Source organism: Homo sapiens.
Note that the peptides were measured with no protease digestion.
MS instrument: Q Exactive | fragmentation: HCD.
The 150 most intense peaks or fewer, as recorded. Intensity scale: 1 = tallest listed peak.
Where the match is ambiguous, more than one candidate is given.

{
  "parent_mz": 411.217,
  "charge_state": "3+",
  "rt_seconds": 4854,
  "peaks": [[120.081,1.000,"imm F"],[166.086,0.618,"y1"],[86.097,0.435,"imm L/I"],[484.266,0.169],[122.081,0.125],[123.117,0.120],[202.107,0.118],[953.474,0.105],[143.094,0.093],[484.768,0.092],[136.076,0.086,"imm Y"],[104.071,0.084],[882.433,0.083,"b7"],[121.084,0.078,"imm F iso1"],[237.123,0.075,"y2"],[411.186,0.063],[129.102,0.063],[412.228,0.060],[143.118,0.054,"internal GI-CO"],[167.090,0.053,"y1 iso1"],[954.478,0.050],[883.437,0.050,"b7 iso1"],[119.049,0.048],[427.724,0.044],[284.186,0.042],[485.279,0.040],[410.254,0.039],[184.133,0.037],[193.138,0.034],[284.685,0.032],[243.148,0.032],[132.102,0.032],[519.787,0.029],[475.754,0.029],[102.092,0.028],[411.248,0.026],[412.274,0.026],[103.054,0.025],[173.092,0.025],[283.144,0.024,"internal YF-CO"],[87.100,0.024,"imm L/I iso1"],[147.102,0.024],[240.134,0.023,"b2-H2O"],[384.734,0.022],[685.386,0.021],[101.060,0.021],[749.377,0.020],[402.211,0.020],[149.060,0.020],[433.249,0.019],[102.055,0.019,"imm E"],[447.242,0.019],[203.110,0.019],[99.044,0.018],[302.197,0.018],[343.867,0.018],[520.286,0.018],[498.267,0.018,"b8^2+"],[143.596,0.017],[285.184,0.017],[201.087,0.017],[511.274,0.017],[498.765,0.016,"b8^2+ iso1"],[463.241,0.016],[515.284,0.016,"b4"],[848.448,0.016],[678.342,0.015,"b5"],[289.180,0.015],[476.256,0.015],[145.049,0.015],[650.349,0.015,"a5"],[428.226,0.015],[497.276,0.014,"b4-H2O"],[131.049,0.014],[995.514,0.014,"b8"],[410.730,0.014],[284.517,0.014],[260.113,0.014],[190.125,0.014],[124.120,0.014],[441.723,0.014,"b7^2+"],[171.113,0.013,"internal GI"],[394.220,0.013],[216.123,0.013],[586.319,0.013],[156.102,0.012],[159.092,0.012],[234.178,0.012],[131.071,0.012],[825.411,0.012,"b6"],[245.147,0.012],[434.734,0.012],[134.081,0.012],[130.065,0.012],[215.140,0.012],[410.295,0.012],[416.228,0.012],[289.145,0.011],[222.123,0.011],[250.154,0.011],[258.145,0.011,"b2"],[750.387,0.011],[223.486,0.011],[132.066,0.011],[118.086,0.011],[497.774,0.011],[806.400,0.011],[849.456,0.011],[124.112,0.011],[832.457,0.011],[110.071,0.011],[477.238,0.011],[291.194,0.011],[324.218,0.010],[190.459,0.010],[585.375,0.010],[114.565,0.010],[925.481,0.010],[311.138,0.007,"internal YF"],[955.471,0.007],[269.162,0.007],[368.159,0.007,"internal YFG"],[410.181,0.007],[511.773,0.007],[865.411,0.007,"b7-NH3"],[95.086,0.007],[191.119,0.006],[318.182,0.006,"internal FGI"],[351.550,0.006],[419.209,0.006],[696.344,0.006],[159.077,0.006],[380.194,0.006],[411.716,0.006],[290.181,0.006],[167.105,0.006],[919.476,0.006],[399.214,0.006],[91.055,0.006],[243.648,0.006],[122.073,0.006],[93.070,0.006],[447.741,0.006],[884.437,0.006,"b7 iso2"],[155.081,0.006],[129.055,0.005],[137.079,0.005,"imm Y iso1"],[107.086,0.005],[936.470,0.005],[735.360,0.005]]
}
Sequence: KEKEYFGIAF, probability 0.99
Monoisotopic mass: 1230.6285 Da
Bond coverage: 7 of 9
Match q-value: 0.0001